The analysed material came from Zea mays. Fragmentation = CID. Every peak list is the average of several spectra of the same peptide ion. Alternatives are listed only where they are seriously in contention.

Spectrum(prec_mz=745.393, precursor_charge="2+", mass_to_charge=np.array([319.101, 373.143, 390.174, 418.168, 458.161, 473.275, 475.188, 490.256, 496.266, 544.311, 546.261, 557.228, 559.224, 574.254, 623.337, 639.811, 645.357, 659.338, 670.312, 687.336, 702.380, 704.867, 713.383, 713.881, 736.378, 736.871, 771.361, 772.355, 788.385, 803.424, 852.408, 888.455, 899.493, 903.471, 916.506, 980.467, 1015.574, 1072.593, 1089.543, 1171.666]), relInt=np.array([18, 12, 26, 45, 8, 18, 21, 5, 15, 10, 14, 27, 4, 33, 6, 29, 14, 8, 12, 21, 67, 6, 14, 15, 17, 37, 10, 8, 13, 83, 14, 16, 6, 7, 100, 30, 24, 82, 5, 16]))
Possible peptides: {"M(+15.99)GNVGVLTGTAGQIR": 0.99}
Modified residues: oxidation on M1 | Chemical formula: C61H108N20O21S | Backbone bonds with an ion: 9 of 14
Matched peaks: y4 (473.275), y5 +A (544.311), y6 +T (645.357), y7 +G (702.380), y8 +T (803.424), y9 +L (916.506), y10 +V (1015.574), y11 +G (1072.593), y12 +V (1171.666), b3 +M(+15.99)GN (319.101), b4 +V (418.168), b5 +G (475.188), b6 +V (574.254), b7 +L (687.336), b8 +T (788.385), b5-NH3 (458.161), b6-NH3 (557.228), b7-CH4SO (623.337), b7-NH3 (670.312), b8-NH3 (771.361), a4 (390.174), a6 (546.261), a7 (659.338), precursor-CH4SO++ (713.383), precursor-H2O++ (736.378), precursor-NH3++ (736.871), precursor-CH4SO++ isotope (713.881), b8-NH3 isotope (772.355)